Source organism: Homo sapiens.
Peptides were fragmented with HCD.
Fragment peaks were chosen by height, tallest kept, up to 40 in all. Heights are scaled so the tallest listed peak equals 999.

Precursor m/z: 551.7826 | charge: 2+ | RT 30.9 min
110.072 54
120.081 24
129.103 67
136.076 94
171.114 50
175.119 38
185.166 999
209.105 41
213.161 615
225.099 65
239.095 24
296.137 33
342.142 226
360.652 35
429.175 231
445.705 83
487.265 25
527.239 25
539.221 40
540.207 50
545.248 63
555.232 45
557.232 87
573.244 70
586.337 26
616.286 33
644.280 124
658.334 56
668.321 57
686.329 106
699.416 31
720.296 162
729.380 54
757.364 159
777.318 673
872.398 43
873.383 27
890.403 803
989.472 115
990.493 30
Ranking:
  IVIGYQSHAD (99%)
Mods: none
Elemental formula: C49H75N13O16
Calculated monoisotopic mass: 1101.5455 Da
From protein: Eukaryotic translation initiation factor 4E (EIF4E, P06730)
Neutral mass: 1101.551 Da
Fragment matches: 110.07 = immonium H; 136.08 = immonium Y; 171.11 = IG internal; 185.17 = a2; 209.11 = HA internal; 213.16 = b2; 225.10 = SH internal; 296.14 = SHA internal; 342.14 = y3; 360.65 = y6++; 429.18 = y4; 445.71 = y8++; 539.22 = y5-H2O; 540.21 = y5-NH3; 557.23 = y5; 720.30 = y6; 777.32 = y7; 872.40 = y8-H2O; 873.38 = y8-NH3; 890.40 = y8; 989.47 = y9